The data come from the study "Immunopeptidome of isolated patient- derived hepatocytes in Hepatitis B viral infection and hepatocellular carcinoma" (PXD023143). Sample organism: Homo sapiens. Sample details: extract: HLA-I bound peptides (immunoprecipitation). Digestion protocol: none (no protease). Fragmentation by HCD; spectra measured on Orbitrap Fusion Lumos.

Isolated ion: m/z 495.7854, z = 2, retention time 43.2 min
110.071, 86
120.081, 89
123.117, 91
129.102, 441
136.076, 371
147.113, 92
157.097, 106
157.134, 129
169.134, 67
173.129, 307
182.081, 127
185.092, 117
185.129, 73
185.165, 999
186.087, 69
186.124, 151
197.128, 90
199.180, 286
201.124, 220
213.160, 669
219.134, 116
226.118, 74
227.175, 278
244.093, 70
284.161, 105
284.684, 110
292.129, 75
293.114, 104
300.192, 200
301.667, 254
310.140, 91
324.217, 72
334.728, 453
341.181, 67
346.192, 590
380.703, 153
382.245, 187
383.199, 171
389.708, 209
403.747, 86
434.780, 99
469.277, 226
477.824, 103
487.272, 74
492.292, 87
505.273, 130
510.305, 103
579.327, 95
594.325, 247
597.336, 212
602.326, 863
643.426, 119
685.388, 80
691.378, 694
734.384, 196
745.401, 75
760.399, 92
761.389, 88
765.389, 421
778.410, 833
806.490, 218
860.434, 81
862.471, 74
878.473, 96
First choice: VLSPVGKQY
Reliability: very high
Mods: none
Molecular formula: C46H75N11O13
Calculated monoisotopic mass: 989.5546 Da
Bonds covered: 5 of 8
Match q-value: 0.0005
Protein: 18S rRNA aminocarboxypropyltransferase (TSR3, Q9UJK0)
Protein's organism: Homo sapiens
Measured neutral mass: 989.556 Da
Interpreted peaks:
* 185.165 = a2+
* 778.410 = y7+
* 691.378 = y6+
* 213.160 = b2+
* 346.192 = y6++
* 129.102 = int VG-CO
* 136.076 = imm(Y)
* 173.129 = int LS-CO
* 594.325 = y5+
* 201.124 = int LS
* 389.708 = y7++
* 300.192 = b3+
* 382.245 = int PVGK
* 380.703 = y7-H2O++
* 186.124 = int GK
* 182.081 = y1+
* 185.092 = int SP
* 157.097 = int VG
* 284.161 = int SPV
* 293.114 = y2-NH3+
* 510.305 = int PVGKQ
* 760.399 = y7-H2O+
* 310.140 = y2+
* 197.128 = int PV
* 761.389 = y7-NH3+
* 292.129 = y2-H2O+
* 487.272 = precursor-NH3++
* 169.134 = int PV-CO
* 341.181 = int SPVG